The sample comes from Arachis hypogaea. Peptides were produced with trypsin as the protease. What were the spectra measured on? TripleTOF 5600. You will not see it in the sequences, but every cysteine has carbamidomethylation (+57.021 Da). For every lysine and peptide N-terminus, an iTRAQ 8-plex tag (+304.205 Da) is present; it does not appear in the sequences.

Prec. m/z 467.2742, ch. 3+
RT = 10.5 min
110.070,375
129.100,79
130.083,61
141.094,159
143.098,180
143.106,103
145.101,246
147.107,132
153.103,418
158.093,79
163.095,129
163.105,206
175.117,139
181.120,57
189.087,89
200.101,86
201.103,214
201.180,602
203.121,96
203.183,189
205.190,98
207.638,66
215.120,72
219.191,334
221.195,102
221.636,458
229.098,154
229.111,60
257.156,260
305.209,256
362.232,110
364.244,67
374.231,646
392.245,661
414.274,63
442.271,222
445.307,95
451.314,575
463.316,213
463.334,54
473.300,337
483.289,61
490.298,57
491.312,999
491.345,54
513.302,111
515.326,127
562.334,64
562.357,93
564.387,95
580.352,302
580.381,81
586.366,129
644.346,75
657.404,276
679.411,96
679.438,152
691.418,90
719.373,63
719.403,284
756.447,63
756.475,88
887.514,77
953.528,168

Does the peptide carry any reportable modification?
No, there is none to report.

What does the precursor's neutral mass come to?
1398.801 Da. Working: subtract the proton mass 1.00728 from the m/z, then multiply by 3.

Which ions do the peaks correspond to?
175.117 (y1+ +R); 515.326 (y5+); 586.366 (y6+ +A); 657.404 (y7+ +A); 756.475 (y8+ +V); 887.514 (y9+ +M); 442.271 (b1+ +H); 221.636 (b1++); 513.302 (b2+ +A); 257.156 (b2++); 644.346 (b3+ +M); 158.093 (y1-NH3+); 414.274 (a1+); 200.101 (internal AAG); 110.070 (imm(H)); 305.209 (tag ion)

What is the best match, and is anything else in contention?
HAMVAAGALVR
Estimated confidence: confident, 99%

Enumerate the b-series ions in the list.
b1, b2 and b3.

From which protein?
Uncharacterized protein (Ahy_Scaffold1g106726, A0A444WRN4), residues 160 to 170; it is shared, with other genes numbering 1.

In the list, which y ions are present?
y1, y5, y6, y7, y8 and y9.